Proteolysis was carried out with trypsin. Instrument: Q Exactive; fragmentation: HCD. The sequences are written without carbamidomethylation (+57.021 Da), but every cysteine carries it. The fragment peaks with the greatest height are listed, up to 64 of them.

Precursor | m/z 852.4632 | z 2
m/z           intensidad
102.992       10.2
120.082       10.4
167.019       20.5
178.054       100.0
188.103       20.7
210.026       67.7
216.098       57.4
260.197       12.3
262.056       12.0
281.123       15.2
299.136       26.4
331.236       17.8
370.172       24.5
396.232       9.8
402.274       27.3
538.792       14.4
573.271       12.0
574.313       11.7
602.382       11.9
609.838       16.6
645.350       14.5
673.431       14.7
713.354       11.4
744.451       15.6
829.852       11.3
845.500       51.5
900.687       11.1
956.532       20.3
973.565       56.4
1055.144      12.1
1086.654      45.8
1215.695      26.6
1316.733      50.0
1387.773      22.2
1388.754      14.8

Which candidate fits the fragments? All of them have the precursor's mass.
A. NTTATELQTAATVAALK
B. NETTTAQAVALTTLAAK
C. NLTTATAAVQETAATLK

It is A, NTTATELQTAATVAALK.

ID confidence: 0.99
Fragment assignments:
260.197: y2
331.236: y3
402.274: y4
602.382: y6
673.431: y7
744.451: y8
845.500: y9
973.565: y10
1086.654: y11
1215.695: y12
1316.733: y13
1387.773: y14
216.098: b2
956.532: y10-NH3
299.136: b3-H2O
370.172: b4-H2O
713.354: b7-H2O
188.103: a2